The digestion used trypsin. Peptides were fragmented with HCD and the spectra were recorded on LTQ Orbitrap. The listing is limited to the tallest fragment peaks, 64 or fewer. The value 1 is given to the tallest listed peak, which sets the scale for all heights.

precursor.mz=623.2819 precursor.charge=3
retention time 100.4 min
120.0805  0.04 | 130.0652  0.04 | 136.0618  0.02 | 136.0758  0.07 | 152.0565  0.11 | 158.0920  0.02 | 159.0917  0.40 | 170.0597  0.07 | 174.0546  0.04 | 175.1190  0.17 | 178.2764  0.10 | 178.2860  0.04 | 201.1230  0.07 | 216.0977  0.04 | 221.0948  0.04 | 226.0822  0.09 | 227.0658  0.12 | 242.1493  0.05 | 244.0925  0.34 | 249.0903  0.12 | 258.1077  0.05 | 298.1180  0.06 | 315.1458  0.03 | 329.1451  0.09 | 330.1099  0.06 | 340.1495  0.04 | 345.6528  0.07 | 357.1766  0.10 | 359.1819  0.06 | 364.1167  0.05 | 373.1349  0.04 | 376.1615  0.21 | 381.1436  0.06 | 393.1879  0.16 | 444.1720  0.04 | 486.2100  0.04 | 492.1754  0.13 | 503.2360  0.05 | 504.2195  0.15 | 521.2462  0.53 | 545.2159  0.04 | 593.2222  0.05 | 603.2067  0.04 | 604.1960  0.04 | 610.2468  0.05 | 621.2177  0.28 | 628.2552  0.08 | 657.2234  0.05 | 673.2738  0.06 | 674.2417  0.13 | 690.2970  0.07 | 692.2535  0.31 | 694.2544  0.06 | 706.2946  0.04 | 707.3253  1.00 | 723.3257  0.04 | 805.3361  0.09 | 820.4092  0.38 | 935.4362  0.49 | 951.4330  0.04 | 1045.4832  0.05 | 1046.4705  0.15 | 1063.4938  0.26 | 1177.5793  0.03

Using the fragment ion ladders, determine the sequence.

Taking the precursor at m/z 623.2819 with its charge of 3+, we get a neutral mass of 1866.824 Da.

y series (read from the C-terminus; start 19.018, water plus a proton):
y1 175.1190: +156.1012 = R
y? 393.1879: +218.0689 = a mass that would fit A + M(+15.99), or M + S
y? 521.2462: +128.0583 = Q
y? 707.3253: +186.0791 = W
y? 820.4092: +113.0839 = L/I
y? 935.4362: +115.0270 = D
y? 1063.4938: +128.0576 = Q
From the last y ion to the intact peptide (MH+): 804.34 = a gap of unknown composition

From a start of one proton (1.007), the b ions read from the N-terminal end:
b2 249.0903: +248.0830 = a mass that would fit M(+15.99) + T
b3 364.1167: +115.0264 = D
b4 492.1754: +128.0587 = Q
b5 621.2177: +129.0423 = E
b6 692.2535: +71.0358 = A
b7 805.3361: +113.0826 = L/I

These steps get as far as <gap 248.0830>DQEALQDLWQ<gap 218.0689>R, leaving the gaps open. L = Leu or Ile.

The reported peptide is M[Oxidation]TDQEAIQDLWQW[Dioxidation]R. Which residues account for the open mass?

M[Oxidation]T accounts for the 248.0830 gap (calc. 248.083).
W[Dioxidation] accounts for the 218.0689 gap (calc. 218.069).
Calculated mass 1866.821 Da; observed 1866.824 Da.

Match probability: 90%
Annotated peaks: 158.09 is y1-NH3, 159.09 is immonium W, 175.12 is y1, 216.10 is int DQ-CO, 221.09 is a2, 242.15 is int IQ, 244.09 is int DQ, 249.09 is b2, 258.11 is int QE, 315.15 is int WQ, 329.15 is int QEA, 345.65 is y4-NH3^2+, 357.18 is int IQD, 364.12 is b3, 373.13 is int DQE, 376.16 is y2-NH3, 393.19 is y2, 444.17 is int DQEA, 492.18 is b4, 503.24 is y3-H2O, 504.22 is y3-NH3, 521.25 is y3, 593.22 is a5, 603.21 is b5-H2O, 604.20 is b5-NH3, 621.22 is b5, 628.26 is b6-CH4SO, 674.24 is b6-H2O, 690.30 is y4-NH3, 692.25 is b6, 707.33 is y4, 805.34 is b7, 820.41 is y5, 935.44 is y6, 1045.48 is y7-H2O, 1046.47 is y7-NH3, 1063.49 is y7